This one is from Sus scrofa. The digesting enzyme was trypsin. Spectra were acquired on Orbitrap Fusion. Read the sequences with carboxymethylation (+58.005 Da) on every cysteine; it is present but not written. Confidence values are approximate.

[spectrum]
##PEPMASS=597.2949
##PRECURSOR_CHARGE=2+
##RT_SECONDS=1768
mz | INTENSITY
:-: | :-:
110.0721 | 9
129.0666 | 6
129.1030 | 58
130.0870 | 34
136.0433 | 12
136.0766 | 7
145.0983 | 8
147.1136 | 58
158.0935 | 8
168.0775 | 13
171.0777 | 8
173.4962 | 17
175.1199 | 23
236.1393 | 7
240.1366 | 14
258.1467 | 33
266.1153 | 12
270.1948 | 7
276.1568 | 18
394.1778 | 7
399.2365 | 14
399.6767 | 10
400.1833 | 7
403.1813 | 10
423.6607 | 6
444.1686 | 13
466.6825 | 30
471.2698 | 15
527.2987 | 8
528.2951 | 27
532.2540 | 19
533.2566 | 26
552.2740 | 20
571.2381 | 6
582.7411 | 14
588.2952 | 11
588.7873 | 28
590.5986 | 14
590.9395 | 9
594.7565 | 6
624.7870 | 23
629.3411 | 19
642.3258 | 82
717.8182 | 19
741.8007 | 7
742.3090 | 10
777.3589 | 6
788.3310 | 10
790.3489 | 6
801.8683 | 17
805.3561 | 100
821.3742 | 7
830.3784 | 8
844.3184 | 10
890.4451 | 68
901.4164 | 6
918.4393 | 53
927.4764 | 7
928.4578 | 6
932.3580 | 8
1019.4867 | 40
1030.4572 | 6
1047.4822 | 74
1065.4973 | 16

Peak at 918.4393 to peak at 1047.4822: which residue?
Subtraction gives 129.0429, which matches the residue mass of glutamate (E) (129.0426).

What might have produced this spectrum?
RIEQDM[Dioxidation]LEK [high]

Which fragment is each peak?
y1-H2O+ 129.1030, y1-NH3+ 130.0870, y1+ 147.1136, y2-H2O+ 258.1467, b2+ 270.1948, y2+ 276.1568, b6-H2O++ 394.1778, b3+ 399.2365, b6++ 403.1813, b4+ 527.2987, y4+ 552.2740, prec-H2O++ 588.2952, prec-NH3++ 588.7873, b5+ 642.3258, a6+ 777.3589, b6-NH3+ 788.3310, b6+ 805.3561, a7+ 890.4451, b7-NH3+ 901.4164, b7+ 918.4393, a8+ 1019.4867, b8-NH3+ 1030.4572, b8+ 1047.4822